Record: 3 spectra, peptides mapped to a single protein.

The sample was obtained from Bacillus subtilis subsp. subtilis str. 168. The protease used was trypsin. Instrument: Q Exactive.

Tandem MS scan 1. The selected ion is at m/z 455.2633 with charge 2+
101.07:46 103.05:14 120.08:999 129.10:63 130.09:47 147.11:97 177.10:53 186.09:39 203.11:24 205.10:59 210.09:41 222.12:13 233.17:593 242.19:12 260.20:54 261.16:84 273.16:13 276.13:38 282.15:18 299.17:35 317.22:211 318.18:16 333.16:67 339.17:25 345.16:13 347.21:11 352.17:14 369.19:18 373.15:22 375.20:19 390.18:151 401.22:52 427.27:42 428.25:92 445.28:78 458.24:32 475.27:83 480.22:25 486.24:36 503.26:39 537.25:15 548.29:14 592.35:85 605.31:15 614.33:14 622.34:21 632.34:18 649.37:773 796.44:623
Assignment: IFGFQGLK [very high]
Fragment ions: 147.11 -> y1; 260.20 -> y2; 317.22 -> y3; 445.28 -> y4; 592.35 -> y5; 649.37 -> y6; 796.44 -> y7; 261.16 -> b2; 318.18 -> b3; 129.10 -> y1-H2O; 130.09 -> y1-NH3; 242.19 -> y2-H2O; 427.27 -> y4-H2O; 428.25 -> y4-NH3; 632.34 -> y6-NH3; 233.17 -> a2; 177.10 -> internal FG-CO; 186.09 -> internal QG; 205.10 -> internal FG; 276.13 -> internal FQ; 299.17 -> internal QGL; 333.16 -> internal GFQ; 352.17 -> internal FGF; 390.18 -> internal GFQG; 480.22 -> internal FGFQ; 101.07 -> imm. Q; 120.08 -> imm. F

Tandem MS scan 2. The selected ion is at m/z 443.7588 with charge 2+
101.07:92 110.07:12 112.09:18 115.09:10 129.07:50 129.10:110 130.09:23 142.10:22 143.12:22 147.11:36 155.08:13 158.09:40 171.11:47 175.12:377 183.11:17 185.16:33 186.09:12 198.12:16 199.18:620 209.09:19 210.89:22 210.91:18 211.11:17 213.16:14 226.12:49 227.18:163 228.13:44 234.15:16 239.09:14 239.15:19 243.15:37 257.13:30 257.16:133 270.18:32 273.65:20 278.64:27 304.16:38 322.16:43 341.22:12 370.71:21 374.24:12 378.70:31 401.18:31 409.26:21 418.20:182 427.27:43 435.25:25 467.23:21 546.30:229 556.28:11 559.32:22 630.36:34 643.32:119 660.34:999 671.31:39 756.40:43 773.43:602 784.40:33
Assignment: ILNKNER [very high]
Fragment ions: 175.12 -> y1; 304.16 -> y2; 418.20 -> y3; 546.30 -> y4; 273.65 -> y4^2+; 660.34 -> y5; 773.43 -> y6; 227.18 -> b2; 341.22 -> b3; 158.09 -> y1-NH3; 401.18 -> y3-NH3; 643.32 -> y5-NH3; 322.16 -> y5-NH3^2+; 756.40 -> y6-NH3; 378.70 -> y6-NH3^2+; 199.18 -> a2; 435.25 -> precursor-NH3^2+; 228.13 -> internal LN; 243.15 -> internal NK; 112.09 -> imm. R-NH3

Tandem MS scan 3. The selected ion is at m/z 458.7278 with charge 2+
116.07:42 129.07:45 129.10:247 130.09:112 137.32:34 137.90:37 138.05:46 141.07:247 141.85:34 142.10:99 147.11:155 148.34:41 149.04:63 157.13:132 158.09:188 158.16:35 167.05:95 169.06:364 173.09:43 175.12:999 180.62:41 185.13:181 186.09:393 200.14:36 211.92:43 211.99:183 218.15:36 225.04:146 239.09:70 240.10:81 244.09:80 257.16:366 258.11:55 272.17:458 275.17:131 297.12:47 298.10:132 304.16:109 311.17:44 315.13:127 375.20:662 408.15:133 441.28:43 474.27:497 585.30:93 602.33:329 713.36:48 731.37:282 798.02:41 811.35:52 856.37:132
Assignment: ANEQVAER [very high]
Fragment ions: 175.12 -> y1; 304.16 -> y2; 375.20 -> y3; 474.27 -> y4; 602.33 -> y5; 731.37 -> y6; 186.09 -> b2; 315.13 -> b3; 585.30 -> y5-NH3; 713.36 -> y6-H2O; 169.06 -> b2-NH3; 297.12 -> b3-H2O; 298.10 -> b3-NH3; 158.09 -> a2; 240.10 -> internal EQ-H2O; 244.09 -> internal NE; 258.11 -> internal EQ

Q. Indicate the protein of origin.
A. Large ribosomal subunit assembly factor BipA (bipA, O07631).

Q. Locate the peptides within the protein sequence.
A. ANEQVAER (36-43), IFGFQGLK (256-263), ILNKNER (593-599).

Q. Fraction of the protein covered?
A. 23/612 residues (4%).